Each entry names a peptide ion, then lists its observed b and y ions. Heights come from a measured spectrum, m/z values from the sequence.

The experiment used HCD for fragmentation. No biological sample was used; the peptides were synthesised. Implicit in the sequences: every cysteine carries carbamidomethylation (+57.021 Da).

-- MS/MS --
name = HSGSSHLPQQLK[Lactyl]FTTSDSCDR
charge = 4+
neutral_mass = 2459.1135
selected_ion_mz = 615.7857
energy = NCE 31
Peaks
1. 175.119  68 = y1
2. 225.098  23 = b2
3. 236.114  51 = b7+++
4. 290.146  8 = y2
5. 297.125  54 = b6++
6. 311.151  3 = b9+++
7. 353.667  29 = b7++
8. 456.184  1 = b5
9. 466.223  13 = b9++
10. 530.252  100 = b10++
11. 540.943  5 = b14+++
12. 586.794  68 = b11++
13. 593.243  39 = b6
14. 686.852  50 = b12++
15. 706.327  60 = b7
16. 760.386  25 = b13++
17. 803.379  9 = b8
18. 810.910  5 = b14++
19. 861.434  1 = b15++
20. 931.438  4 = b9
21. 1059.497  4 = b10
22. 1085.995  8 = b19++
23. 1172.581  6 = b11
24. 1372.697  1 = b12

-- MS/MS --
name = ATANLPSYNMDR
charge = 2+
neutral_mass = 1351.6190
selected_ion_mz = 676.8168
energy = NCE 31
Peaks
1. 173.092  14 = b2
2. 175.119  32 = y1
3. 244.129  3 = b3
4. 290.146  1 = y2
5. 358.172  14 = b4
6. 421.186  1 = y3
7. 441.692  9 = y7++
8. 471.256  14 = b5
9. 498.234  1 = y8++
10. 535.229  3 = y4
11. 698.293  3 = y5
12. 785.325  6 = y6
13. 882.377  100 = y7
14. 995.461  8 = y8
15. 1109.504  5 = y9
16. 1180.542  3 = y10

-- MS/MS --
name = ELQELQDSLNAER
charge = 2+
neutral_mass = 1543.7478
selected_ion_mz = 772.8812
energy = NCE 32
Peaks
1. 175.119  33 = y1
2. 243.134  19 = b2
3. 304.162  10 = y2
4. 345.182  1 = y6++
5. 371.193  46 = b3
6. 375.199  21 = y3
7. 466.725  2 = y8++
8. 489.242  30 = y4
9. 500.235  22 = b4
10. 523.267  1 = y9++
11. 602.326  14 = y5
12. 613.319  6 = b5
13. 651.818  2 = y11++
14. 689.358  52 = y6
15. 708.360  1 = y12++
16. 741.378  2 = b6
17. 804.385  71 = y7
18. 856.405  1 = b7
19. 932.443  100 = y8
20. 943.437  1 = b8
21. 1045.527  62 = y9
22. 1056.521  1 = b9
23. 1170.564  1 = b10
24. 1174.570  51 = y10
25. 1241.601  1 = b11
26. 1302.628  11 = y11